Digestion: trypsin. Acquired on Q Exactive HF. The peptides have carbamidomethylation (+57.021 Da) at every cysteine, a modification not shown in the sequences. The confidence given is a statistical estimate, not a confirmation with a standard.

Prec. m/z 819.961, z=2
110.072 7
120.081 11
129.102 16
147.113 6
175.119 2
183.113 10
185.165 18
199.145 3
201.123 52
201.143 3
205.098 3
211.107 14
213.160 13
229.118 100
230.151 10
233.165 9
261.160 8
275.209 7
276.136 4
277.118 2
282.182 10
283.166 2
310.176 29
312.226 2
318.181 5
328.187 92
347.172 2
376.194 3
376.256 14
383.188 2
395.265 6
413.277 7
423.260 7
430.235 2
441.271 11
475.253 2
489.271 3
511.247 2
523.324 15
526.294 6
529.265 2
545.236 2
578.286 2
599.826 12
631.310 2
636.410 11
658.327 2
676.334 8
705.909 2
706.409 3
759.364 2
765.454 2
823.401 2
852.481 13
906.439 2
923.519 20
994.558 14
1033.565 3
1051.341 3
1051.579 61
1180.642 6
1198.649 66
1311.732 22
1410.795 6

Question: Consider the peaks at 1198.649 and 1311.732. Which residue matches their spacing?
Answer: The difference is 113.083, which corresponds to leucine or isoleucine (L/I), residue mass 113.084.

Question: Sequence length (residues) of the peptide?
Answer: It contains 15 residues.

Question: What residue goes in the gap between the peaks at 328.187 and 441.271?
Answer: It works out to 113.084, which fits leucine or isoleucine (L/I) (residue mass 113.084).

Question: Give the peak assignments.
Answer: y1 +K = 147.113, y2 +K = 275.209, y3 +T = 376.256, y4 +F = 523.324, y5 +L = 636.410, y6 +E = 765.454, y7 +S = 852.481, y8 +A = 923.519, y9 +A = 994.558, y10 +G = 1051.579, y10++ = 526.294, y11 +F = 1198.649, y11++ = 599.826, y12 +I = 1311.732, y13 +V = 1410.795, y13++ = 705.909, b2 +EV = 229.118, b3 +V = 328.187, b4 +I = 441.271, y1-H2O = 129.102, y9-NH3++ = 489.271, y10-H2O = 1033.565, y11-H2O = 1180.642, b2-H2O = 211.107, b3-H2O = 310.176, b4-H2O = 423.260, a2 = 201.123, a4 = 413.277, internal VI-CO = 185.165, internal VV = 199.145, internal FG = 205.098, internal VI = 213.160, internal TK = 230.151, internal IF-CO = 233.165, internal IF = 261.160, internal FGA = 276.136, internal VVI = 312.226, internal IFG = 318.181, internal FGAA = 347.172, imm F = 120.081, y13++ iso1 = 706.409

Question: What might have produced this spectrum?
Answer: EVVIFGAASELFTKK (0.99)

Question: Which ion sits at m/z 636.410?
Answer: The identity of the m/z 636.410 peak is y5: the last 5 residues (LFTKK), charge 1+.

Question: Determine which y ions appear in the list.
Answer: y1, y2, y3, y4, y5, y6, y7, y8, y9, y10, y11, y12 and y13.

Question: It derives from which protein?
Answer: Hydroxymethylglutaryl-CoA lyase, mitochondrial (HMGCL, P35914), residues 123 to 137.

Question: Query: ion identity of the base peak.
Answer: What appears at m/z 229.118 is b2, namely the first 2 residues (EV), charge 1+.